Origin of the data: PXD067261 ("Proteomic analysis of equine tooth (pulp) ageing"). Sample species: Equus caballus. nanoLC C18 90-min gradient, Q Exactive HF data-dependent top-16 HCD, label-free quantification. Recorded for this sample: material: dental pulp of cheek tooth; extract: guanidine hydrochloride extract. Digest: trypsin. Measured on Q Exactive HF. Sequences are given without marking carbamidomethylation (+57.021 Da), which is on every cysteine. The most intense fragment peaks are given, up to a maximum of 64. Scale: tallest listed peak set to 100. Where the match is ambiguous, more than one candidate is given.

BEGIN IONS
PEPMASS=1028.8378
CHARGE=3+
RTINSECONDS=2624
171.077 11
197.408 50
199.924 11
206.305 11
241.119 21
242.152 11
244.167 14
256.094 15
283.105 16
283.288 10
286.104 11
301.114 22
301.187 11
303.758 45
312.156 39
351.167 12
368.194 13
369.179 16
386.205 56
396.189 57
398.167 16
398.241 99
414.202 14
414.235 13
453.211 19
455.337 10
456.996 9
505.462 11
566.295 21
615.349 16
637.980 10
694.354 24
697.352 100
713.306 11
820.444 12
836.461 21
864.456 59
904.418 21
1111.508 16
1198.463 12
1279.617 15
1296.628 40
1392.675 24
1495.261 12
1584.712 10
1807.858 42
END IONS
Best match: GDAGLP(ox)GPQGLQGLP(ox)GTSGPP(ox)GENGKP(ox)GEPGPK [30%]
What each peak is:
171.08,int P(ox)G
242.15,int LQ
244.17,y2
283.11,b4-H2O
301.11,b4
301.19,y3
386.21,a5
396.19,b5-H2O
398.24,y4
414.20,b5
453.21,int P(ox)GPQG
566.30,y6-H2O
697.35,y7
864.46,y9-H2O
904.42,y19 2+
1279.62,b28 2+
1392.68,y14
1807.86,y19